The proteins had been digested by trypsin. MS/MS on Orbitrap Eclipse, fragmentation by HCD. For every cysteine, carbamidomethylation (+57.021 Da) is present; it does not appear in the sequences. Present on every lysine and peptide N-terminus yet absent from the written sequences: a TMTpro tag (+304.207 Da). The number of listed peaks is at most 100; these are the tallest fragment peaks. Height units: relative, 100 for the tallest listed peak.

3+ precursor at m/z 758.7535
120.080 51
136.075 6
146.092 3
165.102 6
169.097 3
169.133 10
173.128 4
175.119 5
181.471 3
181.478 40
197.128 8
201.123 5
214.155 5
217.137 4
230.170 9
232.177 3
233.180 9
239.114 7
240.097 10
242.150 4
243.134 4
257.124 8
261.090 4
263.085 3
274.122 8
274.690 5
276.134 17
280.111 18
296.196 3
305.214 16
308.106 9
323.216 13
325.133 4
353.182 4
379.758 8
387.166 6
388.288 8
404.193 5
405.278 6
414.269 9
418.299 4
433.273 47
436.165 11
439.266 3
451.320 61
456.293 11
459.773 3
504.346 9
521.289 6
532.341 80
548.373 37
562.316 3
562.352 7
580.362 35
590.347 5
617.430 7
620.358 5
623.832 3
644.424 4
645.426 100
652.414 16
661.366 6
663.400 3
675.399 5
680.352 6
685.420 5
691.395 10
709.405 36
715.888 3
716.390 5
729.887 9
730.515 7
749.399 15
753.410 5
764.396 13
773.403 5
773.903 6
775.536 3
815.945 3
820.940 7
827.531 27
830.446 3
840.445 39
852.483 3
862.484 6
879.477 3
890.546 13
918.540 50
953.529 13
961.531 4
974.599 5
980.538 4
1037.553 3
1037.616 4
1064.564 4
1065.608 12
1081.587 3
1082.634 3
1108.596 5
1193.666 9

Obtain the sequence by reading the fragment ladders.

The 3+ precursor ion, m/z 758.7535, has neutral mass 2273.239 Da.

The y series goes from the C-terminus, and its starting value is water plus a proton (19.018):
y1 451.320: +432.302 = K(+304.21)
y2 580.362: +129.042 = E
y3 709.405: +129.043 = E
y4 840.445: +131.040 = M
y5 953.529: +113.084 = L/I
y6 1081.587: +128.058 = Q
Whole peptide (MH+) minus the last y ion: 1192.66 = a stretch that the mass alone does not identify

b ladder, starting at 1.007 for a proton, read from the N-terminus:
b1 433.273: +432.266 = Q with the terminal +304.21
b2 532.341: +99.068 = V
b3 645.426: +113.085 = L/I
b5 918.540: +273.114 = a gap consistent with C(+57.02) + L/I, or S + W
b6 1065.608: +147.068 = F
b7 1193.666: +128.058 = Q

Putting the steps together: QVL<273.114>FQQLMEEK. This is not a full sequence. Any L could be I.

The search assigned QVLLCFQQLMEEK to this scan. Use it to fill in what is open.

LC[Carbamidomethyl] weighs 273.115, for the gap of 273.114.
Total: 2273.241 Da calculated, 2273.239 Da from the precursor.

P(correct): 0.99
Fragment ions: [(120.080, "imm(F)"), (214.155, "int. QL-CO"), (242.150, "int. QL"), (257.124, "int. QQ"), (261.090, "int. ME"), (274.122, "int. LC"), (276.134, "int. FQ"), (280.111, "int. CF-CO"), (305.214, "intact tag"), (308.106, "int. CF"), (404.193, "int. FQQ"), (405.278, "a1"), (433.273, "b1"), (436.165, "int. CFQ"), (451.320, "y1"), (504.346, "a2"), (532.341, "b2"), (562.352, "y2-H2O"), (580.362, "y2"), (617.430, "a3"), (645.426, "b3"), (691.395, "y3-H2O"), (709.405, "y3"), (840.445, "y4"), (890.546, "a5"), (918.540, "b5"), (953.529, "y5"), (1037.616, "a6"), (1064.564, "y6-NH3"), (1065.608, "b6"), (1081.587, "y6"), (1193.666, "b7")]